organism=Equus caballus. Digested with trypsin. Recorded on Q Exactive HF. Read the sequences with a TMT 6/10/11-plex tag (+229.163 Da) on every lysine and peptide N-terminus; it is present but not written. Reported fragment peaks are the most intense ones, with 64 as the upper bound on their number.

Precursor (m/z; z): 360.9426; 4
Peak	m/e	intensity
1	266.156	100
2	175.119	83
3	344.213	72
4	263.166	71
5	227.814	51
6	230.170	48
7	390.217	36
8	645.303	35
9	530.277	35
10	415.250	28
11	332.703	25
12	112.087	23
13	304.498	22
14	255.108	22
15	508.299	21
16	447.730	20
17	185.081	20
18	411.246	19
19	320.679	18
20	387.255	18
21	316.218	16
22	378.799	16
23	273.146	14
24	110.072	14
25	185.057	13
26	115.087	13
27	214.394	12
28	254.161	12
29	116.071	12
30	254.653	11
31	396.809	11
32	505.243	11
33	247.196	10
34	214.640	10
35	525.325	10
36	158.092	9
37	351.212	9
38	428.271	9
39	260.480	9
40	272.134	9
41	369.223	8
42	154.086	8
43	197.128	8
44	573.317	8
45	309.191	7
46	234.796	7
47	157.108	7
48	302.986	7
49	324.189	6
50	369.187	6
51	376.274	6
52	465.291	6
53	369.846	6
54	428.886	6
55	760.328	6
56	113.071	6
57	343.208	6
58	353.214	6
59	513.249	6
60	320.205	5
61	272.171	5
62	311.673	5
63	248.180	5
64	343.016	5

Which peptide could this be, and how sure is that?
1. NADDDRPPRR 99%

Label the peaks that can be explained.
y6(3+) at 266.16 | y1 at 175.12 | b1 at 344.21 | y4(2+) at 263.17 | y5(3+) at 227.81 | tag ion at 230.17 | y6-NH3(2+) at 390.22 | b4 at 645.30 | b3 at 530.28 | b2 at 415.25 | y5-NH3(2+) at 332.70 | R-NH3 immonium at 112.09 | y7(3+) at 304.50 | y4-NH3 at 508.30 | y7-NH3(2+) at 447.73 | y3-NH3 at 411.25 | a2 at 387.26 | a1 at 316.22 | int RP at 254.16 | y4-NH3(2+) at 254.65 | y8-NH3(2+) at 505.24 | y3(2+) at 214.64 | y4 at 525.33 | y1-NH3 at 158.09 | int RPP at 351.21 | y3 at 428.27 | int DR at 272.13 | y1-H2O at 157.11 | int DRP at 369.19 | b5 at 760.33 | b3-NH3 at 513.25

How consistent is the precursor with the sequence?
Using the theoretical m/z of 360.9431, one obtains an error of -1.3 ppm.

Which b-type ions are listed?
b1, b2, b3, b4 and b5.

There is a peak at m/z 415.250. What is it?
m/z 415.250 is assigned as b2, that is, the first 2 residues (NA), charge 1+.